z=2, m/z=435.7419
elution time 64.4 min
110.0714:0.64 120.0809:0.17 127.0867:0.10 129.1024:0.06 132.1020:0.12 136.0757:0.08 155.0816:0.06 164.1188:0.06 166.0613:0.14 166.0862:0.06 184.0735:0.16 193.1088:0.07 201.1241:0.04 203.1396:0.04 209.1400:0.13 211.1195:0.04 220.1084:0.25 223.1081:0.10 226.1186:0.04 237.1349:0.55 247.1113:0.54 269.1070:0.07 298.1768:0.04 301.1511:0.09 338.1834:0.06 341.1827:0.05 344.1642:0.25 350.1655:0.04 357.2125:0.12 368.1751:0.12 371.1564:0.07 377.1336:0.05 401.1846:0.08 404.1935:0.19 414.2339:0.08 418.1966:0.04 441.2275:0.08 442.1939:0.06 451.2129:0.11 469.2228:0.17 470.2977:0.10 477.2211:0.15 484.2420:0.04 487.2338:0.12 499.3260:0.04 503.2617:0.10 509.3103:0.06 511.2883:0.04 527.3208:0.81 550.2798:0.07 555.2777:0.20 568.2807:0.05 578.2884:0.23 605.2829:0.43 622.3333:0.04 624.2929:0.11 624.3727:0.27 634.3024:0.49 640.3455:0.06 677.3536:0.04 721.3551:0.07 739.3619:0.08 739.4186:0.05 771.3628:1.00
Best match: KDILGPPM (fairly confident)
Formula: C39H67N9O11S; Cleavages seen: 4 of 7; Protein match: Lon protease homolog 2, peroxisomal (LONP2, Q86WA8); Protein positions: 635-642; Measured neutral mass: 869.469 Da; Order not shown by the fragments: K1-I3, P7-M8
Annotation: 226.12 [b2-H2O]; 247.11 [y2]; 344.16 [y3]; 357.21 [b3]; 401.18 [y4]; 470.30 [b4]; 499.33 [a5]; 509.31 [b5-H2O]; 527.32 [b5]; 624.37 [b6]

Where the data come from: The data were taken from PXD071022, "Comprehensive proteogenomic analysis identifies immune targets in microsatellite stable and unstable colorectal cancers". The biological material was derived from Homo sapiens. Enzyme: none (no digestion step). The experiment used Orbitrap Ascend as its mass spectrometer.